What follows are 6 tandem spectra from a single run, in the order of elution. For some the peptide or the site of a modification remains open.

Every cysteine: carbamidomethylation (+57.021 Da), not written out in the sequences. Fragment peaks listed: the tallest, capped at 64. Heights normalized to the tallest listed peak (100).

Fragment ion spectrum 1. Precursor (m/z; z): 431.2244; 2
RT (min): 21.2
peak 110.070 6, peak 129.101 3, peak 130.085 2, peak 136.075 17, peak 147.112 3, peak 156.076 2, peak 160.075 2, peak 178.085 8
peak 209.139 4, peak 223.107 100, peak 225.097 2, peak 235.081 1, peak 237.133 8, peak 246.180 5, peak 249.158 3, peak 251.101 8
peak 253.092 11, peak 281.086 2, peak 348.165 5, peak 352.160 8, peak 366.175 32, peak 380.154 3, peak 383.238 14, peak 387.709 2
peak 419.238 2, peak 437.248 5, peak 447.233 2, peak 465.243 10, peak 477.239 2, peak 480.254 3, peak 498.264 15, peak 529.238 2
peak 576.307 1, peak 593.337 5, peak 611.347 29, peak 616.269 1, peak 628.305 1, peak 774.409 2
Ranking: {"SYIDHVK": "99%"}
Calculated mass: 860.4392 Da | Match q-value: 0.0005 | Species: Flavobacterium johnsoniae | Order taken from the database: none
Labelled peaks:
  110.070 Imm-H
  129.101 y1-H2O
  130.085 y1-NH3
  136.075 Imm-Y
  147.112 y1
  209.139 int. HV-CO
  223.107 a2
  225.097 int. DH-CO
  237.133 int. HV
  246.180 y2
  251.101 b2
  253.092 int. DH
  352.160 int. DHV
  366.175 int. IDH
  383.238 y3
  387.709 y6++
  465.243 int. IDHV
  480.254 y4-H2O
  498.264 y4
  529.238 int. YIDH
  593.337 y5-H2O
  611.347 y5
  616.269 b5
  774.409 y6

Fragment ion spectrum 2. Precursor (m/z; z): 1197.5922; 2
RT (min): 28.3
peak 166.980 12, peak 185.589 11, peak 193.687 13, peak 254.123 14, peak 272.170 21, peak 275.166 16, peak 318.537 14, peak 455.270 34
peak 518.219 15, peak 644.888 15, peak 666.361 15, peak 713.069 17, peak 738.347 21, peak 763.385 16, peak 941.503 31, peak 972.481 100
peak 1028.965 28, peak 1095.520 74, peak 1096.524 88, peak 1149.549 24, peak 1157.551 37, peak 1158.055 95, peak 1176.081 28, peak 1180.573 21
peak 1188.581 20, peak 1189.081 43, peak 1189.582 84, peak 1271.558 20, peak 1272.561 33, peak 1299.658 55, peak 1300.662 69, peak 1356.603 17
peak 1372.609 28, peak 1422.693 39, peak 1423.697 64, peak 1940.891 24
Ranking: {"LANRPSAFDLVDSNGGNTVGHPR": "60%"}
Labelled peaks:
  272.170 y2
  455.270 b4
  518.219 int. PSAFD
  666.361 y6
  763.385 y7-NH3
  972.481 b9
  1095.520 y11
  1096.524 y21-H2O++
  1188.581 precursor-H2O++
  1189.081 precursor-NH3++
  1189.582 precursor-NH3++ isotope
  1299.658 b12
  1300.662 b12 isotope
  1422.693 y14
  1423.697 y14 isotope

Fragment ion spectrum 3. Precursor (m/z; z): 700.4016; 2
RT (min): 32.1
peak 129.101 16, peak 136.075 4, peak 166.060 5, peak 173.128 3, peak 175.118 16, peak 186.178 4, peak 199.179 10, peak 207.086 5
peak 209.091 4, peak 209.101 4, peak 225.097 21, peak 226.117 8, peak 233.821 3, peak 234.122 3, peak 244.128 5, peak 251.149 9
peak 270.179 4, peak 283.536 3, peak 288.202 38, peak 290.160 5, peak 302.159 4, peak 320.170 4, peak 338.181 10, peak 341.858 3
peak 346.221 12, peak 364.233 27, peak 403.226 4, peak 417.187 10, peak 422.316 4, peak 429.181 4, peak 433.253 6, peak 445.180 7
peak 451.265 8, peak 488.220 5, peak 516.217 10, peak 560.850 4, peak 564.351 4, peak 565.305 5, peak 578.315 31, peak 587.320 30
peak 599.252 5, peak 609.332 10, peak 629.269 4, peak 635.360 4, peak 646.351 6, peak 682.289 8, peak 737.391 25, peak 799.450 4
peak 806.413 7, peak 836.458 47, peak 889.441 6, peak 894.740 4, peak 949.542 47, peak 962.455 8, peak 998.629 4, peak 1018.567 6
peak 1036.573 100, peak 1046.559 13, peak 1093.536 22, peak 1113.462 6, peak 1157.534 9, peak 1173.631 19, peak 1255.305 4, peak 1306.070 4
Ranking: {"LLHSLVQSLYAR": "98%"}
Calculated mass: 1398.7983 Da | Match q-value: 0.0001 | Species: Flavobacterium johnsoniae | Order taken from the database: S8-A11
Labelled peaks:
  136.075 Imm-Y
  175.118 y1
  199.179 a2
  207.086 int. HS-H2O
  225.097 int. HS
  251.149 int. LH
  320.170 int. LHS-H2O
  338.181 int. LHS
  346.221 b3-H2O
  364.233 b3
  433.253 b4-H2O
  451.265 b4
  564.351 b5
  578.315 y10-H2O++
  587.320 y10++
  609.332 y5
  737.391 y6
  836.458 y7
  949.542 y8
  1018.567 y9-H2O
  1036.573 y9
  1173.631 y10

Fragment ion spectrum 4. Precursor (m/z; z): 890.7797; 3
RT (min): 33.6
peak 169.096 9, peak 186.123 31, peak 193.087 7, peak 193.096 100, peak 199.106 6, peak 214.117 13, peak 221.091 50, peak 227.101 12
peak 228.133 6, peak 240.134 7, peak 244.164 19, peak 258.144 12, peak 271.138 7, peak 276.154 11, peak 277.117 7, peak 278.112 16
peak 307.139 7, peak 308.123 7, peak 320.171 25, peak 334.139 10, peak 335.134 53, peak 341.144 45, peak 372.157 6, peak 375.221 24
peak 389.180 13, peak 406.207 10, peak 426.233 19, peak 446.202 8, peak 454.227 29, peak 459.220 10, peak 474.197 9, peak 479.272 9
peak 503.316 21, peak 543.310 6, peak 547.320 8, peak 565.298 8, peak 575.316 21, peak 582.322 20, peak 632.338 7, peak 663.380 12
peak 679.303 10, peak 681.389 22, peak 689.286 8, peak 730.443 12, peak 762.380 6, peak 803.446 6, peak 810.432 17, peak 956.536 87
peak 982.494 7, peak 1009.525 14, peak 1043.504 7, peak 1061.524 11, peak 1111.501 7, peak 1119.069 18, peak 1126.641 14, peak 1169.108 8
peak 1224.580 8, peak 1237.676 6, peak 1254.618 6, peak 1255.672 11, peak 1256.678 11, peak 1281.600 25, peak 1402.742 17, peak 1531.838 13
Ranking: {"GYNVGYGSDGGIKFEGIPENIKVEK": "90%"}
Calculated mass: 2669.3337 Da | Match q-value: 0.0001 | Species: Flavobacterium johnsoniae | Order taken from the database: G1-Y2, G5-K13, G16-I17, P18-E19, N20-I21, E24-K25
Labelled peaks:
  186.123 int. NV-CO
  193.096 a2
  199.106 int. PE-CO
  214.117 int. NV
  221.091 b2
  227.101 int. PE
  228.133 int. NI
  258.144 y2-H2O
  271.138 int. NVG
  276.154 y2
  277.117 int. FE
  278.112 int. YN
  307.139 a3
  308.123 int. YGS
  334.139 int. FEG
  335.134 b3
  341.144 int. PEN
  375.221 y3
  454.227 int. IPEN
  474.197 b5-NH3
  503.316 y4
  582.322 int. PENIK
  681.389 int. PENIKV
  730.443 y6
  956.536 y8
  1119.069 y21++
  1126.641 y10
  1237.676 y11-H2O
  1255.672 y11
  1256.678 y11 isotope
  1402.742 y12

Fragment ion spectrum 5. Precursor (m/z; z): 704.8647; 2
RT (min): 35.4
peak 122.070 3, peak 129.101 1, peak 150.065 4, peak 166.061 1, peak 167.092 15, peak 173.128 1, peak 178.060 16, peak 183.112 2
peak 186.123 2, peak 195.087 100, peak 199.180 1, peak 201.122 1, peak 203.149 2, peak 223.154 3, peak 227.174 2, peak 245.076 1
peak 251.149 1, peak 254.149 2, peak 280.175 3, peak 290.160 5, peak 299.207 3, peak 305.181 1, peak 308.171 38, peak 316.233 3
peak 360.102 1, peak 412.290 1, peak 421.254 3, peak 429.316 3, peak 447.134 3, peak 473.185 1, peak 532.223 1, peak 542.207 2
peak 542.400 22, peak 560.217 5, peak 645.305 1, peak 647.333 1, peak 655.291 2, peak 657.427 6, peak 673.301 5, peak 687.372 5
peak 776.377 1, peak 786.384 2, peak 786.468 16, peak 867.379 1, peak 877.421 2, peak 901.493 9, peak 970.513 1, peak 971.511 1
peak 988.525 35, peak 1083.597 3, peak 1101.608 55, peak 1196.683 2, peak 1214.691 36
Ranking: {"VTAFLTELNDTGK": "90%"}
Calculated mass: 1407.7246 Da | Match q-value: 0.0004 | Species: Flavobacterium johnsoniae | Order taken from the database: V1-T2, A3-L5, L8-D10, T11-K13
Labelled peaks:
  129.101 y1-H2O
  173.128 a2
  183.112 b2-H2O
  186.123 y2-H2O
  201.122 b2
  254.149 b3-H2O
  305.181 y3
  647.333 y6
  776.377 y7
  877.421 y8
  971.511 b9-H2O

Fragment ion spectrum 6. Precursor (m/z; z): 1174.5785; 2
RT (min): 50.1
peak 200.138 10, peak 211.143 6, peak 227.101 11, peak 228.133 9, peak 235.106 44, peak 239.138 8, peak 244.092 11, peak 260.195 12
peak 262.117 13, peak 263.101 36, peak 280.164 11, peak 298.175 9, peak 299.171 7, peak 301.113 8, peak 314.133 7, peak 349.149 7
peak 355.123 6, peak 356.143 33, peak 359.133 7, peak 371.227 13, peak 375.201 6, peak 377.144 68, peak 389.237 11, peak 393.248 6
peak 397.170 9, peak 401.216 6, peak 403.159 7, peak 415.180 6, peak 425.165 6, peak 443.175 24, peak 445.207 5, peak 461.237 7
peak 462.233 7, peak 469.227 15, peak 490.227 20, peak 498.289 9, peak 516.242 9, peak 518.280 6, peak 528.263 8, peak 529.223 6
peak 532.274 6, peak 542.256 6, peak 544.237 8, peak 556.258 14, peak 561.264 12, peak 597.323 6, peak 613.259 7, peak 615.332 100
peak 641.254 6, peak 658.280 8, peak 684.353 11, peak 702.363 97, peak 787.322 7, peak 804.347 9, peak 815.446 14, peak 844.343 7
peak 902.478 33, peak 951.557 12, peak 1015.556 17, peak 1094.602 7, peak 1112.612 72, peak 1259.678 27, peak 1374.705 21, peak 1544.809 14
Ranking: {"DFNLANEGIDFPLSISPEELK": "99%"}
Calculated mass: 2347.1584 Da | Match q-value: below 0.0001 | Species: Flavobacterium johnsoniae | Order taken from the database: D1-F2, N6-E7, G8-I9, L20-K21
Labelled peaks:
  200.138 int. NL-CO
  211.143 int. PL
  227.101 int. PE
  228.133 int. NL
  235.106 a2
  244.092 int. NE
  260.195 y2
  262.117 int. FN
  263.101 b2
  280.164 int. PLS-H2O
  298.175 int. PLS
  299.171 int. NLA
  301.113 int. NEG
  314.133 int. SPE
  349.149 a3
  356.143 int. PEE
  359.133 b3-H2O
  371.227 y3-H2O
  375.201 int. FNL
  377.144 b3
  389.237 y3
  415.180 int. EGID
  443.175 int. SPEE
  462.233 a4
  469.227 int. PEEL
  490.227 b4
  498.289 int. PLSIS
  518.280 y4
  544.237 b5-NH3
  561.264 b5
  597.323 y5-H2O
  615.332 y5
  658.280 b6-NH3
  684.353 y6-H2O
  702.363 y6
  787.322 b7-NH3
  804.347 b7
  815.446 y7
  844.343 b8-NH3
  902.478 y8
  1015.556 y9
  1094.602 y10-H2O
  1112.612 y10
  1259.678 y11
  1374.705 y12
  1544.809 y14

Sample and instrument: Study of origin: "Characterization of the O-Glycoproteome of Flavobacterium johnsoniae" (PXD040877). Origin (species): Flavobacterium johnsoniae UW101. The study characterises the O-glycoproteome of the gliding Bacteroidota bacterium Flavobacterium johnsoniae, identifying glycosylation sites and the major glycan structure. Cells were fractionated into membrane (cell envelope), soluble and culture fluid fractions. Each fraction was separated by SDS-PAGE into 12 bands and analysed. Conditions of this sample: strain: UW101; material: soluble fraction; extract: SDS-PAGE gel bands, trypsin digest. Cleavage enzyme: trypsin. Analysis was carried out on Orbitrap Fusion Lumos.